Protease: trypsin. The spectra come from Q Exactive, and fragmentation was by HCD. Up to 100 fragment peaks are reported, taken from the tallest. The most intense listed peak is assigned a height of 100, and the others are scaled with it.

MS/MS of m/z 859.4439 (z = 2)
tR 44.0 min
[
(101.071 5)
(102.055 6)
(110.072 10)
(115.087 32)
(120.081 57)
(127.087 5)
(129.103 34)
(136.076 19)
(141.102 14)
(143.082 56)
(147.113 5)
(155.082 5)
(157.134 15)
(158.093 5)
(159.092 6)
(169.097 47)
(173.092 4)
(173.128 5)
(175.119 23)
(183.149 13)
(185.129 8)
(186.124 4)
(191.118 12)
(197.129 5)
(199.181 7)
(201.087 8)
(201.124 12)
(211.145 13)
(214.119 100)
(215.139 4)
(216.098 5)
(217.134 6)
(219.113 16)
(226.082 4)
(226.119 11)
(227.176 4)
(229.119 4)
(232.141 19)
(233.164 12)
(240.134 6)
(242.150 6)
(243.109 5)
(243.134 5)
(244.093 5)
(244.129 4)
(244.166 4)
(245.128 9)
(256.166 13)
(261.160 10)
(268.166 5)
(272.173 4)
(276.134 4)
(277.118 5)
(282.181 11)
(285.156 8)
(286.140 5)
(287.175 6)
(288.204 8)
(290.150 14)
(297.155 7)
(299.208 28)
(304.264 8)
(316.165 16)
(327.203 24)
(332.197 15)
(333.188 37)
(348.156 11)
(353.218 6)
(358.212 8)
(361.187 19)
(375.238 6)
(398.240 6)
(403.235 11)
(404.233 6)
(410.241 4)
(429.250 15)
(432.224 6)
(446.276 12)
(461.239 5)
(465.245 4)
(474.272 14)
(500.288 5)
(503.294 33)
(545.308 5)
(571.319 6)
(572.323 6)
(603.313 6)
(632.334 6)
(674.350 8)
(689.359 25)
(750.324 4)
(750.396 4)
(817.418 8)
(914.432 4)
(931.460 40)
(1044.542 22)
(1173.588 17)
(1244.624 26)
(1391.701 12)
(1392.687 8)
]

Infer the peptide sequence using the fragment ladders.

The precursor m/z of 859.4439 at charge 2+ translates to a neutral mass of 1716.873 Da.

y series, read from the C-terminus, starting from water plus a proton (19.018):
y1 175.119: +156.101 = R
y2 232.141: +57.022 = G
y3 333.188: +101.047 = T
y4 446.276: +113.088 = L/I
y5 503.294: +57.018 = G
y6 632.334: +129.040 = E
y7 689.359: +57.025 = G
y8 817.418: +128.059 = Q
y9 931.460: +114.042 = N
y10 1044.542: +113.082 = L/I
y11 1173.588: +129.046 = E
y12 1244.624: +71.036 = A
y13 1391.701: +147.077 = F
Last y -> MH+ (whole peptide): 326.18 = a gap (residues unknown)

Reading the b ions from the N-terminus, with a proton (1.007) as the start:
b2 143.082: +142.075 = tentatively A + A
b3 214.119: +71.037 = A
b4 327.203: +113.084 = L/I
b5 474.272: +147.069 = F
b6 545.308: +71.036 = A
b7 674.350: +129.042 = E

Sequence with mass gaps: [gap 142.075]ALFAELNQGEGLTGR. L stands for leucine or isoleucine, which have the same mass.

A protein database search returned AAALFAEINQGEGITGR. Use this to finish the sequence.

142.075 = AA (calculated 142.074)
The whole peptide comes to 1716.879 Da, against 1716.873 measured.

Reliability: 0.99
Matched peaks: 101.071 immonium Q; 102.055 immonium E; 115.087 a2; 120.081 immonium F; 143.082 b2; 157.134 AL-CO internal; 158.093 y1-NH3; 173.092 AE-CO internal; 175.119 y1; 185.129 AL internal; 186.124 a3; 191.118 FA-CO internal; 197.129 IT-H2O internal; 201.087 AE internal; 214.119 b3; 215.139 IT internal; 219.113 FA internal; 226.082 GEG-H2O internal; 232.141 y2; 233.164 LF-CO internal; 243.109 NQ internal; 243.134 EI internal; 244.093 GEG internal; 256.166 AAL internal; 261.160 LF internal; 299.208 a4; 316.165 y3-NH3; 327.203 b4; 332.197 ALF internal; 333.188 y3; 348.156 FAE internal; 403.235 AALF internal; 429.250 y4-NH3; 446.276 y4; 461.239 LFAE internal; 474.272 b5; 503.294 y5; 545.308 b6; 632.334 y6; 674.350 b7; 689.359 y7; 817.418 y8; 914.432 y9-NH3; 931.460 y9; 1044.542 y10; 1173.588 y11; 1244.624 y12; 1391.701 y13